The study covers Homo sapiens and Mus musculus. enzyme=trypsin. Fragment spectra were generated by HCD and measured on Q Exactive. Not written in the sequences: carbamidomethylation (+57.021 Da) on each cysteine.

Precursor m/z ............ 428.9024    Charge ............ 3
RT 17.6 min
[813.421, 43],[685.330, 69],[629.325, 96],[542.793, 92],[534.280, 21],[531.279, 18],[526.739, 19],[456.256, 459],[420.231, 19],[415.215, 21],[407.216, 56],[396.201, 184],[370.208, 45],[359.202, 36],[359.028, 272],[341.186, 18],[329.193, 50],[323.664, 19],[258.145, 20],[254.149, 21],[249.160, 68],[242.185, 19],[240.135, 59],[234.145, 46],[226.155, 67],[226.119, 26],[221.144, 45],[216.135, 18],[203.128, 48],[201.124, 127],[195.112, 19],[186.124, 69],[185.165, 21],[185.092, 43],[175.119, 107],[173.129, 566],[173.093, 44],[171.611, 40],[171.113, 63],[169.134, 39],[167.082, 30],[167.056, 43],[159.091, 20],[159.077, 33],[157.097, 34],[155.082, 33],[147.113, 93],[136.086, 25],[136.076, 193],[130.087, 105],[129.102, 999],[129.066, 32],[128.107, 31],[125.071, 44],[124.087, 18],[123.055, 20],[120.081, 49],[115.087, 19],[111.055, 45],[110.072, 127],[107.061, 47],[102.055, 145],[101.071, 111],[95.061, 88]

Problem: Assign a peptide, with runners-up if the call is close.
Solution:
* TVASIKNDPPSR (99%)

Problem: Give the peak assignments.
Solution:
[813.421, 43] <y7>,[685.330, 69] <y6>,[629.325, 96] <n/a>,[542.793, 92] <y10++>,[534.280, 21] <y10-NH3++>,[531.279, 18] <n/a>,[526.739, 19] <n/a>,[456.256, 459] <y4>,[420.231, 19] <n/a>,[415.215, 21] <n/a>,[407.216, 56] <y7++>,[396.201, 184] <n/a>,[370.208, 45] <n/a>,[359.202, 36] <y3>,[359.028, 272] <n/a>,[341.186, 18] <b4-H2O>,[329.193, 50] <n/a>,[323.664, 19] <n/a>,[258.145, 20] <internal VAS>,[254.149, 21] <b3-H2O>,[249.160, 68] <n/a>,[242.185, 19] <n/a>,[240.135, 59] <internal VAS-H2O>,[234.145, 46] <n/a>,[226.155, 67] <n/a>,[226.119, 26] <n/a>,[221.144, 45] <n/a>,[216.135, 18] <n/a>,[203.128, 48] <n/a>,[201.124, 127] <b2>,[195.112, 19] <n/a>,[186.124, 69] <n/a>,[185.165, 21] <n/a>,[185.092, 43] <n/a>,[175.119, 107] <y1>,[173.129, 566] <a2>,[173.093, 44] <n/a>,[171.611, 40] <n/a>,[171.113, 63] <n/a>,[169.134, 39] <n/a>,[167.082, 30] <n/a>,[167.056, 43] <n/a>,[159.091, 20] <n/a>,[159.077, 33] <n/a>,[157.097, 34] <n/a>,[155.082, 33] <n/a>,[147.113, 93] <n/a>,[136.086, 25] <n/a>,[136.076, 193] <n/a>,[130.087, 105] <n/a>,[129.102, 999] <n/a>,[129.066, 32] <n/a>,[128.107, 31] <n/a>,[125.071, 44] <n/a>,[124.087, 18] <n/a>,[123.055, 20] <n/a>,[120.081, 49] <n/a>,[115.087, 19] <n/a>,[111.055, 45] <n/a>,[110.072, 127] <n/a>,[107.061, 47] <n/a>,[102.055, 145] <n/a>,[101.071, 111] <n/a>,[95.061, 88] <n/a>

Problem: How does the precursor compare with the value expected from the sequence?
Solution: theoretical_mz=428.9017; error=+1.6 ppm.

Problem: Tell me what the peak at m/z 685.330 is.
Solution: m/z 685.330: y6, the last 6 residues (NDPPSR), charge 1+.